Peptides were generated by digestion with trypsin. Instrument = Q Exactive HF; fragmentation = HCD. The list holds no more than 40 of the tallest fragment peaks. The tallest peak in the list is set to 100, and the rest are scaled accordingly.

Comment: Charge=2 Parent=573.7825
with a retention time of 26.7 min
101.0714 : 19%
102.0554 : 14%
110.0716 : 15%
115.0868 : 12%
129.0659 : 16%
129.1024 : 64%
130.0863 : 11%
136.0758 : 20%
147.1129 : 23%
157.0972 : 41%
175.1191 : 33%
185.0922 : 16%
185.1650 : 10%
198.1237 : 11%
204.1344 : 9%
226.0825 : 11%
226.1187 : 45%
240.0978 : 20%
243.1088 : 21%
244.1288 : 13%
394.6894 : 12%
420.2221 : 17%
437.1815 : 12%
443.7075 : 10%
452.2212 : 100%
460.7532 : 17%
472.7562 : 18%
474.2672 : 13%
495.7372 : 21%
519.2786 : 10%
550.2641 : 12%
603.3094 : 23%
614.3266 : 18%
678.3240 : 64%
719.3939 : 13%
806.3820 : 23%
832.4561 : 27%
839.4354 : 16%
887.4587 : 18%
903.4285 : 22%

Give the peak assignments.
imm. Q (101.07), internal GA (129.07), a2 (129.10), b2 (157.10), y1 (175.12), internal SP (185.09), b3-H2O (226.12), b3 (244.13), y7-H2O++ (394.69), y8-CH4SO++ (420.22), y3 (437.18), y8-NH3++ (443.71), y8++ (452.22), y9++ (495.74), y4 (550.26), y6-CH4SO (614.33), y6 (678.32), y7 (806.38), y8-CH4SO (839.44), y8 (903.43)

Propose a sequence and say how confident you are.
1) GVSPQGAIM[Oxidation]DR | firm

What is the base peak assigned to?
The ion y8++ gives the peak at m/z 452.2212; it corresponds to the last 8 residues (PQGAIMDR), charge 2+.